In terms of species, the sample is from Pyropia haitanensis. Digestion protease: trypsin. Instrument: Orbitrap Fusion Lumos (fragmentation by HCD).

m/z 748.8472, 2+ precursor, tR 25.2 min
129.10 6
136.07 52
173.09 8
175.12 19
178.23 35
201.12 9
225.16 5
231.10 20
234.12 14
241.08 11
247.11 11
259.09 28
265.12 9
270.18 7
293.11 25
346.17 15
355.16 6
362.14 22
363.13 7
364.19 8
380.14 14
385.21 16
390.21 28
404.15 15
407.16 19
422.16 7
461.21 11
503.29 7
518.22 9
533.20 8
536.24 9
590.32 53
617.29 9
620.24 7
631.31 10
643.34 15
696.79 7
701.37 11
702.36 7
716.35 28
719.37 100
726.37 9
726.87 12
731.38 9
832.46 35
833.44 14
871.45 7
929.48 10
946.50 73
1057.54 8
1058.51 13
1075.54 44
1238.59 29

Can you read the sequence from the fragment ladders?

Charge 2+ and m/z 748.8472 put the neutral mass of the precursor at 1495.680 Da.

The y-ion series, read from the C-terminus, with a start of 19.018 (water plus a proton):
y1 175.12: +156.10 = R
y3 390.21: +215.09 = possibly N + T, or Q + S
y4 503.29: +113.08 = L/I
y5 590.32: +87.03 = S
y6 719.37: +129.05 = E
y7 832.46: +113.09 = L/I
y8 946.50: +114.04 = N
y9 1075.54: +129.04 = E
y10 1238.59: +163.05 = Y
Whole peptide (MH+) minus the last y ion: 258.10 = perhaps E + E

b ions read from the N-terminal end; the starting point is a proton (1.007):
b2 259.09: +258.08 = perhaps E + E
b3 422.16: +163.07 = Y

What the steps support is <258.08>YENLESL<215.09>R; they leave the rest open. Read L as L or I.

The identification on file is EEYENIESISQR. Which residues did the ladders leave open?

Gap 258.08 -> EE (258.085)
Gap 215.09 -> SQ (215.091)
Total: 1495.679 Da calculated, 1495.680 Da from the precursor.

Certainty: almost certain, 99%
Annotation:
mz,ion
719.37,y6
946.50,y8
590.32,y5
136.07,immonium Y
1075.54,y9
832.46,y7
1238.59,y10
259.09,b2
390.21,y3
293.11,int. EY
231.10,a2
175.12,y1
407.16,int. YEN
404.15,b3-H2O
1058.51,y9-NH3
701.37,y6-H2O
241.08,b2-H2O
929.48,y8-NH3
265.12,int. EY-CO
201.12,int. SI
1057.54,y9-H2O
533.20,b4-H2O
503.29,y4
422.16,b3